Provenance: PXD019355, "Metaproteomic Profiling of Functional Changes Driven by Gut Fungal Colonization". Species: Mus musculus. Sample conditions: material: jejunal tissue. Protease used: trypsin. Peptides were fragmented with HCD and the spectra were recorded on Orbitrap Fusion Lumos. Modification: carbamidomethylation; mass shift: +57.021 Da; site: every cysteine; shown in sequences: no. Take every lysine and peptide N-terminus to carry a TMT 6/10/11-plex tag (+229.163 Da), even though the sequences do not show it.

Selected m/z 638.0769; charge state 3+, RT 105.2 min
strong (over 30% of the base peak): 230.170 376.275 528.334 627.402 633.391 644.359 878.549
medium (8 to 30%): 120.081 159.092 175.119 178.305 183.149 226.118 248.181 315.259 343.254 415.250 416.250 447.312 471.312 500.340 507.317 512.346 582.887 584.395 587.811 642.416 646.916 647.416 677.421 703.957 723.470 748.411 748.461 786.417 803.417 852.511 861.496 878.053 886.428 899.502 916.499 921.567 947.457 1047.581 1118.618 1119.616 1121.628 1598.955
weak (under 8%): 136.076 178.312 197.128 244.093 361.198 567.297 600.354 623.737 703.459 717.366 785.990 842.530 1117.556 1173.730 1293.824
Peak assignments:
mz,ion
230.170,intact tag
315.259,a1
343.254,b1
376.275,y1
471.312,b2
507.317,y2
582.887,b8(2+)
584.395,b3
646.916,b10(2+)
647.416,b10(2+)+i
677.421,y4
703.459,b11(2+)
703.957,b11(2+)+i
723.470,b4-17
748.461,y5
921.567,b6-17
Proposed peptide: LQLRPTLIAGIMK
Probability correct: 99%
Not ruled out: none
Modifications: only the fixed ones | Chemical formula: C82[13C]8H160N20[15N]2O20S | Intensity explained: 34% | Bonds covered: 8 of 12 | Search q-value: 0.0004 | Source protein: Glutathione S-transferase kappa 1 (Gstk1, Q9DCM2) | Position in protein: 37-49 | Taxon: Mus musculus | Observed mass: 1911.209 Da | Residues whose order the peaks leave open: R4-I8